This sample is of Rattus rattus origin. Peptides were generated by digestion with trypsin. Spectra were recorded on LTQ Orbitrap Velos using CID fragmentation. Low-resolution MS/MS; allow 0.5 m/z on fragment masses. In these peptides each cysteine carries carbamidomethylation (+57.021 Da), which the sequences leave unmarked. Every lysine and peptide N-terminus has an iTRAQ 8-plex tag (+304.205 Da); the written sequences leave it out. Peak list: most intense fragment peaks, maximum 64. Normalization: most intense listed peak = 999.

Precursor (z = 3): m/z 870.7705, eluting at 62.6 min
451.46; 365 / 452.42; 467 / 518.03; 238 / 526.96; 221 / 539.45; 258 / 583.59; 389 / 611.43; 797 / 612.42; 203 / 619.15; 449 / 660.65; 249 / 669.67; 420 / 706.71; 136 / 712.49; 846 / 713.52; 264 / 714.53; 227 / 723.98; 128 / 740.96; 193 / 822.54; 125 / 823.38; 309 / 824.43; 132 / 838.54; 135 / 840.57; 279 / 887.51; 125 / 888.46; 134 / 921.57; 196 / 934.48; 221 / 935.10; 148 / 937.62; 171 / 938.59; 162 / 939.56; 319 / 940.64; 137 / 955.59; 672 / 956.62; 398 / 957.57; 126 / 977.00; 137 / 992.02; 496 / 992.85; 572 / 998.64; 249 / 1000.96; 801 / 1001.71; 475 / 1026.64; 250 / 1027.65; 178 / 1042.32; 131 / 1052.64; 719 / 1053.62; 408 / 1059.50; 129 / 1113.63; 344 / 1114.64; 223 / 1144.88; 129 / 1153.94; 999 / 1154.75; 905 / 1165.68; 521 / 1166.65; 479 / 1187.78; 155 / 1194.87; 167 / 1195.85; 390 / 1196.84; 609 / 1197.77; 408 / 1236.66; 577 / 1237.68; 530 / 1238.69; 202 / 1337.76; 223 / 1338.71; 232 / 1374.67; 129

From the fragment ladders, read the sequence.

The precursor at m/z 870.7705 with charge 3+ has a neutral mass of 2609.290 Da.

y series read C-terminus first; origin at water plus a proton (19.018):
y1 451.46: +432.44 = K(+304.21)
y2 611.43: +159.97 = C(+57.02)
y3 712.49: +101.06 = T
y4 840.57: +128.08 = Q
y5 955.59: +115.02 = D
y6 1026.64: +71.05 = A
y7 1113.63: +86.99 = S
y9 1374.67: +261.04 = a gap that may be C(+57.02) + T, or F + N, or M(+15.99) + N (this step gives no order)
Difference between MH+ and the last y ion: 1235.63 = a gap, not read here

b series (read from the N-terminus; start 1.007, a proton):
b1 452.42: +451.41 = F with the terminal +304.21
b2 539.45: +87.03 = S
b? 838.54: +299.09 = a gap that may be L/I + W (this step gives no order)
b? 939.56: +101.02 = T
b? 1052.64: +113.08 = L/I
b? 1165.68: +113.04 = L/I
b? 1236.66: +70.98 = A
b? 1337.76: +101.10 = T

Between the cleavages of b 1337.76 and y 1113.63, by the precursor mass: 159.91 = C(+57.02)

Sequence with mass gaps: FS<299.09>TLLATCSADQTCK. Mass does not tell L from I, so L stands for either.

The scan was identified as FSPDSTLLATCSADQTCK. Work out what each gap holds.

PDS accounts for the 299.09 gap (calc. 299.112).
Total: 2609.293 Da calculated, 2609.290 Da from the precursor.

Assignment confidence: very strong, 99%
Identified fragments: 451.46 (y1) | 452.42 (b1) | 539.45 (b2) | 611.43 (y2) | 612.42 (y2 isotope) | 619.15 (b9++) | 660.65 (b10-H2O++) | 669.67 (b10++) | 712.49 (y3) | 713.52 (y3 isotope) | 822.54 (y4-H2O) | 838.54 (b5) | 840.57 (y4) | 921.57 (b6-H2O or y14-H2O++) | 937.62 (y5-H2O) | 939.56 (b6) | 940.64 (b6 isotope) | 955.59 (y5) | 956.62 (y5 isotope) | 1000.96 (b16++) | 1026.64 (y6) | 1027.65 (y6 isotope) | 1052.64 (b7) | 1053.62 (b7 isotope) | 1113.63 (y7) | 1114.64 (y7 isotope) | 1165.68 (b8) | 1166.65 (b8 isotope) | 1236.66 (b9) | 1237.68 (b9 isotope) | 1337.76 (b10) | 1338.71 (b10 isotope) | 1374.67 (y9)